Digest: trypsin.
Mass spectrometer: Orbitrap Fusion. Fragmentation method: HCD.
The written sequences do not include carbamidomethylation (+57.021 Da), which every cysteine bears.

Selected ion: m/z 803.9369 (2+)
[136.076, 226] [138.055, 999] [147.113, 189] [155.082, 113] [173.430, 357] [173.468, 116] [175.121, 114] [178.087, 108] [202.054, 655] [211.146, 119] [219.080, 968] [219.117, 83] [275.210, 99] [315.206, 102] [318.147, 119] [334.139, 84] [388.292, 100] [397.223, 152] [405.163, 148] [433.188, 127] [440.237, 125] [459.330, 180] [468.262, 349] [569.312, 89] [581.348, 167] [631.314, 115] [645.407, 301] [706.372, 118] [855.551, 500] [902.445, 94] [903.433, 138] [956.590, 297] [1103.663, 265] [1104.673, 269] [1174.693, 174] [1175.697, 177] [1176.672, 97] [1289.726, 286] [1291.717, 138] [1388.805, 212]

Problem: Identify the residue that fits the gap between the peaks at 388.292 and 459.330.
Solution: The match is alanine (A): gap 71.038, residue mass 71.037.

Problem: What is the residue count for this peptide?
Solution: 14 residues.

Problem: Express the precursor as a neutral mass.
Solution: Taking the proton mass 1.00728 off the m/z and then multiplying by 2 gives 1605.859 Da.

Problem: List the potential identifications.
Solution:
* AM(+15.99)VDAFTPIWALKK (confident)

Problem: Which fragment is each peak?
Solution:
m/z 147.113: y1
m/z 155.082: b2-CH4SO
m/z 211.146: internal PI
m/z 219.080: b2
m/z 275.210: y2
m/z 318.147: b3
m/z 334.139: internal DAF
m/z 388.292: y3
m/z 397.223: internal PIW
m/z 459.330: y4
m/z 468.262: internal PIWA
m/z 581.348: internal PIWAL
m/z 645.407: y5
m/z 855.551: y7
m/z 956.590: y8
m/z 1103.663: y9
m/z 1104.673: y9+i
m/z 1174.693: y10
m/z 1175.697: y10+i
m/z 1289.726: y11
m/z 1388.805: y12